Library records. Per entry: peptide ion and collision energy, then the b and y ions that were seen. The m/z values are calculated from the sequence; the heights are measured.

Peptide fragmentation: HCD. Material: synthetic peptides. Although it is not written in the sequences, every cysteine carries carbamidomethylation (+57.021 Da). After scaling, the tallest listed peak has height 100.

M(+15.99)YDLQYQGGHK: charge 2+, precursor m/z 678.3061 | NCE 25
	147.113 | 17 y1+
	284.172 | 9 y2+
	311.106 | 64 b2+
	341.193 | 9 y3+
	398.215 | 43 y4+
	426.133 | 83 b3+
	465.743 | 4 y8++
	523.257 | 11 y9++
	526.273 | 32 y5+
	539.217 | 40 b4+
	604.788 | 6 y10++
	667.276 | 28 b5+
	689.337 | 96 y6+
	817.395 | 72 y7+
	830.339 | 11 b6+
	930.479 | 66 y8+
	958.398 | 9 b7+
	1045.506 | 100 y9+
	1208.569 | 15 y10+

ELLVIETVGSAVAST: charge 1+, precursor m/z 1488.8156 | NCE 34
	243.134 | 56 b2+
	356.218 | 100 b3+
	455.286 | 95 b4+
	568.370 | 26 b5+
	697.413 | 13 b6+
	798.461 | 12 b7+
	897.529 | 7 b8+

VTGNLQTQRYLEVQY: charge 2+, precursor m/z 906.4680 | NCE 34
	182.081 | 19 y1+
	201.123 | 36 b2+
	310.140 | 25 y2+
	372.188 | 16 b4+
	409.208 | 6 y3+
	485.272 | 15 b5+
	499.773 | 9 b9++
	581.304 | 10 b10++
	613.330 | 3 b6+
	637.846 | 5 b11++
	702.367 | 6 b12++
	970.499 | 14 y7+
	998.538 | 16 b9+
	1098.558 | 13 y8+
	1161.601 | 12 b10+
	1199.605 | 32 y9+
	1274.685 | 20 b11+
	1327.664 | 31 y10+
	1403.728 | 100 b12+
	1440.748 | 12 y11+
	1502.796 | 23 b13+
	1611.812 | 10 y13+

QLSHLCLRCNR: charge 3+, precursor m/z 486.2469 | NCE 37
	175.119 | 33 y1+
	225.100 | 33 y3++
	242.150 | 3 b2+
	289.162 | 4 y2+
	359.693 | 7 y5++
	439.708 | 29 y6++
	449.193 | 15 y3+
	496.250 | 80 y7++
	564.779 | 32 y8++
	605.294 | 2 y4+
	608.295 | 100 y9++
	641.811 | 2 b10++
	664.837 | 11 y10++
	878.408 | 2 y6+

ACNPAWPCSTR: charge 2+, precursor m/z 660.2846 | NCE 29
	175.119 | 5 y1+
	232.075 | 35 b2+
	346.118 | 10 b3+
	443.171 | 3 b4+
	487.729 | 15 y8++
	514.208 | 7 b5+
	523.229 | 6 y4+
	620.282 | 100 y5+
	700.287 | 8 b6+
	806.361 | 35 y6+
	877.398 | 10 y7+
	974.451 | 77 y8+
	1088.494 | 26 y9+

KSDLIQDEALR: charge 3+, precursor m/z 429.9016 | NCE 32
	175.119 | 41 y1+
	216.134 | 6 b2+
	288.203 | 21 y2+
	331.161 | 18 b3+
	359.240 | 55 y3+
	444.245 | 86 b4+
	488.283 | 53 y4+
	557.329 | 39 b5+
	603.310 | 100 y5+
	685.388 | 2 b6+
	731.368 | 36 y6+
	800.415 | 5 b7+
	929.457 | 1 b8+

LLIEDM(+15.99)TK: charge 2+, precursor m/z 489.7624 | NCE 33
	147.113 | 16 y1+
	227.175 | 51 b2+
	248.160 | 10 y2+
	340.259 | 1 b3+
	376.678 | 4 y6++
	395.196 | 15 y3+
	510.223 | 30 y4+
	639.265 | 63 y5+
	752.349 | 100 y6+
	865.434 | 20 y7+

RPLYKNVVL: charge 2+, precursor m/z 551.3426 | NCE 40
	132.102 | 5 y1+
	231.170 | 16 y2+
	254.161 | 8 b2+
	329.705 | 3 b5++
	367.245 | 19 b3+
	386.727 | 53 b6++
	436.261 | 40 b7++
	485.795 | 4 b8++
	530.309 | 56 b4+
	658.404 | 100 b5+
	772.446 | 56 b6+
	871.515 | 23 b7+

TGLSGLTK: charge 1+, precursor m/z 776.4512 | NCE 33
	147.113 | 21 y1+
	159.076 | 5 b2+
	248.160 | 82 y2+
	272.160 | 28 b3+
	359.193 | 32 b4+
	361.245 | 34 y3+
	416.214 | 70 b5+
	418.266 | 75 y4+
	505.298 | 100 y5+
	529.298 | 50 b6+
	618.382 | 24 y6+
	630.346 | 24 b7+
	675.404 | 18 y7+

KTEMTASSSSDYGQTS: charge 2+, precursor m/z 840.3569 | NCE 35
	104.052 | 2 Imm-M
	106.050 | 14 y1+
	207.098 | 96 y2+
	230.150 | 10 b2+
	335.156 | 9 y3+
	359.193 | 8 b3+
	392.178 | 3 y4+
	490.233 | 22 b4+
	563.240 | 5 b11++
	591.281 | 21 b5+
	662.318 | 39 b6+
	749.350 | 28 b7+
	836.382 | 20 b8+
	923.414 | 11 b9+
	1010.446 | 9 b10+
	1089.433 | 8 y11+
	1125.473 | 100 b11+
	1288.536 | 16 b12+
	1345.558 | 11 b13+
	1473.616 | 8 b14+

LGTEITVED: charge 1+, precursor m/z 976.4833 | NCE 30
	171.113 | 5 b2+
	263.087 | 22 y2+
	272.160 | 23 b3+
	401.203 | 100 b4+
	463.203 | 6 y4+
	514.287 | 21 b5+
	615.335 | 24 b6+
	714.403 | 8 b7+
	843.446 | 6 b8+

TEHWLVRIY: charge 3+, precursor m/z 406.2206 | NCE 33
	182.081 | 8 y1+
	231.098 | 2 b2+
	277.622 | 1 b4++
	295.165 | 5 y2+
	368.156 | 28 b3+
	451.266 | 47 y3+
	461.748 | 7 b7++
	493.782 | 18 y7++
	550.335 | 100 y4+
	554.236 | 8 b4+
	558.303 | 4 y8++
	663.419 | 61 y5+
	667.320 | 4 b5+
	849.498 | 71 y6+